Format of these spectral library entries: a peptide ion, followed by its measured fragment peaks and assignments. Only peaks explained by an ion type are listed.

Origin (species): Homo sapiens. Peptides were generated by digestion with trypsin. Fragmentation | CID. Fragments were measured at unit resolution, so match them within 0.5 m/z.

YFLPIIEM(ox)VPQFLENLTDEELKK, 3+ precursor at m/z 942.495
- 283.12 [3] (a2)
- 310.89 [3] (b2)
- 424.01 [3] (b3)
- 747.42 [4] (b6)
- 801.76 [100] (y20+++)
- 839.37 [42] (y21+++)
- 852.66 [5] (y14++)
- 876.49 [2] (b7)
- 1031.03 [2] (y17-H2O++)
- 1040.11 [11] (y17++)
- 1096.58 [11] (y18++)
- 1153.14 [6] (y19++)
- 1258.37 [6] (y21++)
Chance of being right: 0.99